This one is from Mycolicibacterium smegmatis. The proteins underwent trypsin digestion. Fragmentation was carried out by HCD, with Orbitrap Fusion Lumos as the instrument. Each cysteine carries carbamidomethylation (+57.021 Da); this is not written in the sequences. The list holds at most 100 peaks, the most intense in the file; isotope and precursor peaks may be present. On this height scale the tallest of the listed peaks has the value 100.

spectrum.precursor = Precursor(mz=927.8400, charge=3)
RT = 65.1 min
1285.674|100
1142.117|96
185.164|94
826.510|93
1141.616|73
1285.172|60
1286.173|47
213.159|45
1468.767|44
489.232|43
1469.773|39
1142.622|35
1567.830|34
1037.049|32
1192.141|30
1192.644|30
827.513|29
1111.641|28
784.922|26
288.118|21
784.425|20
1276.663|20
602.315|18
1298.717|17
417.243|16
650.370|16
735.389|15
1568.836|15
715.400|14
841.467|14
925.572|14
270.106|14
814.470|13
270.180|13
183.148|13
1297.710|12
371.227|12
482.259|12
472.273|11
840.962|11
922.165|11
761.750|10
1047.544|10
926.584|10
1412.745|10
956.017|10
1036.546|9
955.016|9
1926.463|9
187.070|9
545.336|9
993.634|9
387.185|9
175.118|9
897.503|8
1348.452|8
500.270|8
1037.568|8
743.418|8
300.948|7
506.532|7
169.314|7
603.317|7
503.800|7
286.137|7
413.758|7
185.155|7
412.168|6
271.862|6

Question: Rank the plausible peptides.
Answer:
  LVGETPIYDIIVGNGEGEVPLAKLER - 99%

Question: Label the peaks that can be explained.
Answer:
175.118 → y1
185.164 → a2
187.070 → internal GE
213.159 → b2
270.106 → internal GET-H2O
270.180 → b3
286.137 → internal VGE
288.118 → internal GET
371.227 → internal KLE
387.185 → internal VGET
413.758 → y7²⁺
417.243 → y3
472.273 → a5
482.259 → b5-H2O
489.232 → internal PIYD
500.270 → b5
545.336 → y4
602.315 → internal PIYDI
603.317 → internal PIYDI iso1
715.400 → internal PIYDII
784.425 → y15²⁺
784.922 → y15²⁺ iso1
826.510 → y7
827.513 → y7 iso1
840.962 → y16²⁺
841.467 → y16²⁺ iso1
897.503 → y17²⁺
922.165 → parent-NH3³⁺
925.572 → y8
955.016 → y18²⁺
1036.546 → y19²⁺
1111.641 → y10
1141.616 → y21²⁺
1142.117 → y21²⁺ iso1
1142.622 → y21²⁺ iso2
1192.141 → y22²⁺
1192.644 → y22²⁺ iso1
1276.663 → y24-NH3²⁺
1285.172 → y24²⁺
1285.674 → y24²⁺ iso1
1286.173 → y24²⁺ iso2
1297.710 → y12
1298.717 → y12 iso1
1468.767 → y14
1469.773 → y14 iso1
1567.830 → y15
1568.836 → y15 iso1